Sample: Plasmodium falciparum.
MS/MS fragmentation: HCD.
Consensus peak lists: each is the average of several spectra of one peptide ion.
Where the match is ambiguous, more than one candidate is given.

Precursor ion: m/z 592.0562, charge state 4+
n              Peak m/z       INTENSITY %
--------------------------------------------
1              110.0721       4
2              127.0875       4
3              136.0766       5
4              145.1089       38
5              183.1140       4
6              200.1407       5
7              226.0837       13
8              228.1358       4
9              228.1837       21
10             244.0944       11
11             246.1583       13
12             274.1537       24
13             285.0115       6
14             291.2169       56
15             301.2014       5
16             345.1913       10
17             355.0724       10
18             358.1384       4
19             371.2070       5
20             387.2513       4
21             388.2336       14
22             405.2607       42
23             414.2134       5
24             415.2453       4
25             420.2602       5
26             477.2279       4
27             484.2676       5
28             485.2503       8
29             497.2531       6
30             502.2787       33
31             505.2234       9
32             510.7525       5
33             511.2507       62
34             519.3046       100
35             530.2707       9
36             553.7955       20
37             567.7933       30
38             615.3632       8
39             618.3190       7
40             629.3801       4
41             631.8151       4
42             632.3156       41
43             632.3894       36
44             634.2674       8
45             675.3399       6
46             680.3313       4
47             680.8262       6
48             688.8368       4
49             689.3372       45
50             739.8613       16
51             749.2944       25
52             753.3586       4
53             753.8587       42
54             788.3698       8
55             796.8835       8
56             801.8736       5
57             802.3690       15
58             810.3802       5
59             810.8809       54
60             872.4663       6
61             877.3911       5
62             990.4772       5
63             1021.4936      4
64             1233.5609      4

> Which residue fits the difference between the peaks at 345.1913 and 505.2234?
They sit 160.0321 apart, and that matches cysteine (C) with carbamidomethylation (residue mass 160.0306).

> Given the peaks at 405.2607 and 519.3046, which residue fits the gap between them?
The difference is 114.0439, which corresponds to asparagine (N), residue mass 114.0429.

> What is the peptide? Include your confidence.
[+144.1021]-EAC[+57.0215]EDK[+144.1021]IENENIINNK[+144.1021]
Reliability: firm, 99%

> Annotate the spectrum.
145.1089	whole tag
200.1407	NI-CO internal
226.0837	EN-H2O internal
228.1358	NI internal
244.0944	EN internal
246.1583	a1
274.1537	b1
291.2169	y1
345.1913	b2
358.1384	NEN internal
387.2513	y2-H2O
388.2336	y2-NH3
405.2607	y2
477.2279	a3
502.2787	y3-NH3
505.2234	b3
511.2507	b6++
519.3046	y3
567.7933	b7++
615.3632	y4-NH3
629.3801	K[+144.1021]IEN internal
632.3156	b8++
632.3894	y4
634.2674	b4
680.3313	b9-H2O++
680.8262	b9-NH3++
689.3372	b9++
749.2944	b5
753.8587	b10++
801.8736	b11-H2O++
802.3690	b11-NH3++
810.8809	b11++
1021.4936	b6